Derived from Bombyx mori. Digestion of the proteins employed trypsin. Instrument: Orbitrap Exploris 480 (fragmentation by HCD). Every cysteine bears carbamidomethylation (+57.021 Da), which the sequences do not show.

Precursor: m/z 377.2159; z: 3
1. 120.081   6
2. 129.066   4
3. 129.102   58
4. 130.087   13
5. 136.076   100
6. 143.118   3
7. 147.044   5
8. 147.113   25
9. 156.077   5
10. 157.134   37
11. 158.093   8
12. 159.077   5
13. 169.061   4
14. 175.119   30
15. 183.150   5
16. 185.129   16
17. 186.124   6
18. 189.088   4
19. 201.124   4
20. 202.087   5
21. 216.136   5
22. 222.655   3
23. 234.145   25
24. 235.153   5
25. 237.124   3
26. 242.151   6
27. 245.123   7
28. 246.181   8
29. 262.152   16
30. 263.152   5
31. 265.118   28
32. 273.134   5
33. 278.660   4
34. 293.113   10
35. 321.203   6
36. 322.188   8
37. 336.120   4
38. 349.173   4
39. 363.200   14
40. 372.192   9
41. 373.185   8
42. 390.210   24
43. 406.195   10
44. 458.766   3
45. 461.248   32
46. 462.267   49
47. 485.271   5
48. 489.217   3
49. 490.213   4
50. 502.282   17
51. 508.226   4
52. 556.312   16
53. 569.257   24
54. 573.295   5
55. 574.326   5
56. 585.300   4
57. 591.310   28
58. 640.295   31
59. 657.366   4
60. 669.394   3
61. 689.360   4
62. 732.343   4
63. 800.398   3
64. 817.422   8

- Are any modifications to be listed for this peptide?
  No modification to report.

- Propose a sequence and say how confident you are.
  ALKQDLAQSR
Confidence in the match: 0.99
Other contenders: n/a

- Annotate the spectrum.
  157.134,a2+
158.093,y1-NH3+
175.119,y1+
185.129,b2+
245.123,y2-NH3+
262.152,y2+
278.660,b5++
372.192,internal KQD
373.185,y3-NH3+
390.210,y3+
461.248,y4+
485.271,internal LKQD
556.312,b5+
574.326,y5+
669.394,b6+
689.360,y6+
800.398,y7-NH3+
817.422,y7+

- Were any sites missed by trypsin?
  Count: 1. Location: after K3.